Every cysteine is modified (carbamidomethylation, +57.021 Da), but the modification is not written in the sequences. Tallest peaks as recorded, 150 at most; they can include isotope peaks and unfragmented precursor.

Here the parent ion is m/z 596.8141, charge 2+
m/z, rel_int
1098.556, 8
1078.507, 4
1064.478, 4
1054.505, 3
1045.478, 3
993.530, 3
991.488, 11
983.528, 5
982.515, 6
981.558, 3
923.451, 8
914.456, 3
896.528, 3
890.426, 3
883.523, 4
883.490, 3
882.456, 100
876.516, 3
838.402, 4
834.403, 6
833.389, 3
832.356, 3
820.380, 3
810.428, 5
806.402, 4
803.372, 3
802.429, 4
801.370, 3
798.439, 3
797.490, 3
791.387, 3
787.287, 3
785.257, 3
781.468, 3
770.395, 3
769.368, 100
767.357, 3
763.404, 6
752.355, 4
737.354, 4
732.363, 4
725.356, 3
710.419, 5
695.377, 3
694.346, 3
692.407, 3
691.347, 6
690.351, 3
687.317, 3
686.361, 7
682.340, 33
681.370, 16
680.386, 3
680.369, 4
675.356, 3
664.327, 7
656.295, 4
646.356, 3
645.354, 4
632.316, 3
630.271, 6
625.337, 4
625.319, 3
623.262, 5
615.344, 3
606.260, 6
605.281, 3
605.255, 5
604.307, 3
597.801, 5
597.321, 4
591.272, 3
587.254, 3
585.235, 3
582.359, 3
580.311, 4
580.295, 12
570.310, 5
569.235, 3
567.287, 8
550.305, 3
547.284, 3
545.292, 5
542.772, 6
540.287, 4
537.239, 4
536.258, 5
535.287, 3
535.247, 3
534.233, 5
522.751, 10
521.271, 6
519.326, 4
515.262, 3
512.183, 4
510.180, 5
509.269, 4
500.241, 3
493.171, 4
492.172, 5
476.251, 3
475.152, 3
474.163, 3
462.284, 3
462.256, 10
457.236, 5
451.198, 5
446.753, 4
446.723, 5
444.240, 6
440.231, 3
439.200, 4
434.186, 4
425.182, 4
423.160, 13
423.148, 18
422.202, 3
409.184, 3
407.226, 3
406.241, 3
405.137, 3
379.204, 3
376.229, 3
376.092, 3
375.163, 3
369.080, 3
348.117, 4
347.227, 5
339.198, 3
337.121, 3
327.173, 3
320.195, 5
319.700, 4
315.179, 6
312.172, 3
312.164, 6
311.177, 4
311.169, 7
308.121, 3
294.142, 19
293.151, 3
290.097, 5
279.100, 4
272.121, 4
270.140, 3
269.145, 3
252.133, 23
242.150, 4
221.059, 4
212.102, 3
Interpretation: NPVISGYDSLK
P(correct): 99%
PTMs: none; Elemental formula: C53H85N13O18; Calculated monoisotopic mass: 1191.6136 Da; Mass error: +0.1 ppm; Intensity explained: 37%; Bond coverage: 7 of 10; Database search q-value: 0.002; Precursor neutral mass: 1191.614 Da
Fragment annotation: 212.102 (b2) | 294.142 (b3-NH3) | 308.121 (SGY internal) | 311.169 (b3) | 312.172 (b3 M+1) | 347.227 (y3) | 406.241 (b4-H2O) | 407.226 (b4-NH3) | 423.148 (SGYD internal) | 444.240 (y4-H2O) | 462.256 (y4) | 550.305 (b6-H2O) | 625.319 (y5) | 664.327 (y6-H2O) | 682.340 (y6) | 752.355 (y7-NH3) | 769.368 (y7) | 882.456 (y8)

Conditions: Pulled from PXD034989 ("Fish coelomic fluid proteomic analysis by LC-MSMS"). The digesting enzyme was trypsin. The mass spectrometer used for acquisition was timsTOF Pro.